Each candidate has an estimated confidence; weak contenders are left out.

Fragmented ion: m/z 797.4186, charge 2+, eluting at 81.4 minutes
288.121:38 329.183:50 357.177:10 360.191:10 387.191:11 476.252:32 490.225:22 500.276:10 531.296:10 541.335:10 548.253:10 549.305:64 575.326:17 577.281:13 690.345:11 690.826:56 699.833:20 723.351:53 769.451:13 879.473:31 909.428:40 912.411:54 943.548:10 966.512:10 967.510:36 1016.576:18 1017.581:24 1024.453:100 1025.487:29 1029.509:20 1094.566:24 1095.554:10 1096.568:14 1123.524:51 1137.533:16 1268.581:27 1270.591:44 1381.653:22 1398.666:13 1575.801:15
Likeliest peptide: SEAVLQSPEFAIFR, fairly high
PTMs: none; Chemical formula: C73H112N18O22; Calculated mass: 1592.8199 Da; Source protein: Dystrophin (DMD, P11532); Position in protein: 738-751; Organism: Homo sapiens; Order not fixed by the main ion series: S1-A3, P8-R14
Fragment assignments:
mz,ion
879.47,y7
966.51,y8
1094.57,y9
288.12,b3
387.19,b4
500.28,b5

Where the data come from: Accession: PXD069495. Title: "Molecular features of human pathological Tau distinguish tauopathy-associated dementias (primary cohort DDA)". Species of origin: Homo sapiens. Experimental condition: material: cerebral cortex; clinical group: chronic traumatic encephalopathy; extract: sarkosyl-insoluble fraction. Proteins were proteolysed with trypsin. Recorded on timsTOF Pro.